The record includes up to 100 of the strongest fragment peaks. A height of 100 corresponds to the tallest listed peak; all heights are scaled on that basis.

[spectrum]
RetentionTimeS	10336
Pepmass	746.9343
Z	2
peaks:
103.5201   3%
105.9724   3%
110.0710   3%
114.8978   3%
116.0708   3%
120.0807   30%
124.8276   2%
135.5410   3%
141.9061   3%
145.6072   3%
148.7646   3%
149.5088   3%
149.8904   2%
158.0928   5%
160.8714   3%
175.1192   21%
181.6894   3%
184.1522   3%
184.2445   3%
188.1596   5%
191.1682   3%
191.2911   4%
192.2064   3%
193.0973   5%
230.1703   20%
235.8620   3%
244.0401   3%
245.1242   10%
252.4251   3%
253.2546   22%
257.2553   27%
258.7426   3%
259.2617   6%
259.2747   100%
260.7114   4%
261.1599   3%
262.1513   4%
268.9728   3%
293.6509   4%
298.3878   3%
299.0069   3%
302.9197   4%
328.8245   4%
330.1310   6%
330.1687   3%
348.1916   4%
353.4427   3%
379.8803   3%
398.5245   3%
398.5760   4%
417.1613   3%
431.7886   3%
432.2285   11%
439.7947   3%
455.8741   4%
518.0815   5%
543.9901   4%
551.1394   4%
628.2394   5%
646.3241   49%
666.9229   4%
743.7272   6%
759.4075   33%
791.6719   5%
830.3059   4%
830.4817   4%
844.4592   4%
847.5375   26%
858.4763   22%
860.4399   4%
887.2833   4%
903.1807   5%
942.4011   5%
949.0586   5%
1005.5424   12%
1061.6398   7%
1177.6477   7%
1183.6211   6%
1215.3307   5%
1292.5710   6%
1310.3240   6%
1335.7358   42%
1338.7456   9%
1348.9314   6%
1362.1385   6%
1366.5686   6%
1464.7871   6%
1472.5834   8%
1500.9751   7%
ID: (tmt)-SDVDLVFLLSR
Conf.: 99%
PTMs: a TMT 6/10/11-plex tag on the N-terminus
Calculated mass: 1491.8500 Da
Share of listed intensity explained: 35%
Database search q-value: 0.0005
Protein's organism: Mytilus galloprovincialis
Fragment ions:
646.3241	b4
759.4075	b5
120.0807	F immonium
847.5375	y7
858.4763	b6
175.1192	y1
230.1703	cleaved tag
1005.5424	b7
432.2285	b2
245.1242	y2-NH3
1061.6398	y9
330.1310	internal DVD
158.0928	y1-NH3
830.4817	a6
262.1513	y2

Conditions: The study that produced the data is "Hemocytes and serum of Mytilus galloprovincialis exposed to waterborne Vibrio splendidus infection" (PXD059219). Biological source: Mytilus galloprovincialis. Experimental condition: run type: fraction series; material: hemocytes; tmt mix: 5 control and 5 Vibrio splendidus infected pools; fraction: high pH fraction 6. The digesting enzyme was trypsin. Which instrument? LTQ Orbitrap Elite.